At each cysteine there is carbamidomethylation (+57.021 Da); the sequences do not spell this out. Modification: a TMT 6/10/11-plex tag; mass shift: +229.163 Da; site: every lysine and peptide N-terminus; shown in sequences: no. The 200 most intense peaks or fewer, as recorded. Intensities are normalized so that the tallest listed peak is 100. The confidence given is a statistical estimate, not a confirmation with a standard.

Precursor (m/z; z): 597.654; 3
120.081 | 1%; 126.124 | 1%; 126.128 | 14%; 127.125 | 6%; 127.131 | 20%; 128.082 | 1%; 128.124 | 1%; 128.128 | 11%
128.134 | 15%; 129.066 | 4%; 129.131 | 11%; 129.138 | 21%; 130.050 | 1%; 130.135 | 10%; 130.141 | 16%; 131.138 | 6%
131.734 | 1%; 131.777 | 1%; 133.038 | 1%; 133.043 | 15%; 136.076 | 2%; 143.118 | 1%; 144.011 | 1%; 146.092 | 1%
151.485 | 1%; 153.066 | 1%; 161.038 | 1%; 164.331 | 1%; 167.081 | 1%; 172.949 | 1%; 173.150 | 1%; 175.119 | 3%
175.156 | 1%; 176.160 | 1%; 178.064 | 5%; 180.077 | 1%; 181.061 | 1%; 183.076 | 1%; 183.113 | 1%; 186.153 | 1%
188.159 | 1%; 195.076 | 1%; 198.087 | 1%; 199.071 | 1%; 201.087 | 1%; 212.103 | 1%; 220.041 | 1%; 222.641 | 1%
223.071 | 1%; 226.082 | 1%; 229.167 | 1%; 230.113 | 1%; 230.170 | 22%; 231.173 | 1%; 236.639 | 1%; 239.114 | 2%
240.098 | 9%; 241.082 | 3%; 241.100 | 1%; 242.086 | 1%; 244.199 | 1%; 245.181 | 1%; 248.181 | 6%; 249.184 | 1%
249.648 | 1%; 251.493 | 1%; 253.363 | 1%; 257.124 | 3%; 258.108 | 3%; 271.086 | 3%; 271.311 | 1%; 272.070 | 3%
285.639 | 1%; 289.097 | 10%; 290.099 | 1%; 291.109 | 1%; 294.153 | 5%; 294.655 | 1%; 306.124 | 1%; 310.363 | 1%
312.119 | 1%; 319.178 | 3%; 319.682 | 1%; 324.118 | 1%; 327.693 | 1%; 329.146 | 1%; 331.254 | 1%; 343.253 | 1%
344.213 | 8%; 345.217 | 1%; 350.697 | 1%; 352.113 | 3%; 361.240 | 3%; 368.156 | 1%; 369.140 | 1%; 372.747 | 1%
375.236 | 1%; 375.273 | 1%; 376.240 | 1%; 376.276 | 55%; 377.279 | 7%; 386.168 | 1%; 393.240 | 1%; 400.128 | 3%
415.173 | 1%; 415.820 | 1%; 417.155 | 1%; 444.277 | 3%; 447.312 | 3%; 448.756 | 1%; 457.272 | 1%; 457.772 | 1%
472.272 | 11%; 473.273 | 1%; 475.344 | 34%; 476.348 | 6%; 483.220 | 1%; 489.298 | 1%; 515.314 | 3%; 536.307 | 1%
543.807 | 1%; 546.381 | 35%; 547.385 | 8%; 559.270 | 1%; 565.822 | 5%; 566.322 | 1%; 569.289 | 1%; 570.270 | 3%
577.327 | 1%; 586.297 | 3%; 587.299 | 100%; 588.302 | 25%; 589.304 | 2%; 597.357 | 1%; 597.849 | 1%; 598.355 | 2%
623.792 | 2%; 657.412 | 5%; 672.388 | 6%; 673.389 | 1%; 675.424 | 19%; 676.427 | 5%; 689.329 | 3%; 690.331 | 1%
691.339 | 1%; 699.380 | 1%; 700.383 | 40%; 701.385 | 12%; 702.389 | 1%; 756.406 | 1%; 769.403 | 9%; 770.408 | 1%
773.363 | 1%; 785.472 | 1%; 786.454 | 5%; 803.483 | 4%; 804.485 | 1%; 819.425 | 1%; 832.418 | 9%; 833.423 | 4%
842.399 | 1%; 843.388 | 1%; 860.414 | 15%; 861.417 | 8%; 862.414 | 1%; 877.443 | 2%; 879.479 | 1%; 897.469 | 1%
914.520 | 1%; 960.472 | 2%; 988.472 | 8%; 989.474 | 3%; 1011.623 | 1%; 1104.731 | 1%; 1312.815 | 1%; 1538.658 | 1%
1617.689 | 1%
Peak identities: 376.276 is y1, 475.344 is y2, 546.381 is y3, 675.424 is y4, 803.483 is y5, 344.213 is b1, 472.272 is b2, 587.299 is b3, 700.383 is b4, 860.414 is b5, 988.472 is b6, 657.412 is y4-H2O, 785.472 is y5-H2O, 786.454 is y5-NH3, 393.240 is y5-H2O++, 914.520 is y6-NH3, 457.272 is y6-H2O++, 569.289 is b3-H2O, 570.270 is b3-NH3, 842.399 is b5-H2O, 843.388 is b5-NH3, 444.277 is a2, 672.388 is a4, 832.418 is a5, 960.472 is a6, 183.076 is internal EA-H2O, 201.087 is internal EA, 230.113 is internal QE-CO, 240.098 is internal QE-H2O, 257.124 is internal QQ, 258.108 is internal QE, 289.097 is internal CQ, 329.146 is internal QEA, 368.156 is internal QQE-H2O, 386.168 is internal QQE, 417.155 is internal CQQ, 133.043 is imm(C(cam)), 230.170 is intact tag, 126.124 is reporter ion, 126.128 is reporter ion, 127.125 is reporter ion, 127.131 is reporter ion, 128.124 is reporter ion, 128.128 is reporter ion, 128.134 is reporter ion, 129.131 is reporter ion, 129.138 is reporter ion, 130.135 is reporter ion, 130.141 is reporter ion, 131.138 is reporter ion, 231.173 is intact tag isotope, 241.100 is internal QE-H2O isotope, 290.099 is internal CQ isotope, 345.217 is b1 isotope, 377.279 is y1 isotope, 457.772 is y6-H2O++ isotope, 473.273 is b2 isotope, 476.348 is y2 isotope, 547.385 is y3 isotope, 588.302 is b3 isotope, 589.304 is b3 2nd isotope, 673.389 is a4 isotope, 676.427 is y4 isotope, 701.385 is b4 isotope, 702.389 is b4 2nd isotope, 804.485 is y5 isotope, 833.423 is a5 isotope, 861.417 is b5 isotope, 862.414 is b5 2nd isotope, 989.474 is b6 isotope
Plausible peptides:
  NQDLCQQEAVK (very high, 99%)
PTMs: only the fixed ones; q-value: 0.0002; Source protein: Protein disulfide-isomerase A5 (PDIA5, Q14554); Precursor neutral mass: 1789.940 Da; Residues the ladder does not order: none

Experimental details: Derived from Homo sapiens. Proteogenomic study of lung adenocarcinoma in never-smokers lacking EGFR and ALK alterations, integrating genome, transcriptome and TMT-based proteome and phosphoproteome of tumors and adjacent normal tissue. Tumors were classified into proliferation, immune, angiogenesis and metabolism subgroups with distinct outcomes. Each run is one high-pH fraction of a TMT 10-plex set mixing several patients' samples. Sample conditions: material: lung tissue; clinical group: never-smoker lung adenocarcinoma without EGFR or ALK alteration; extract: tryptic peptides, high-pH reversed-phase fraction, global proteome; fraction: 24. The protease here was trypsin. MS/MS on Q Exactive, fragmentation by HCD.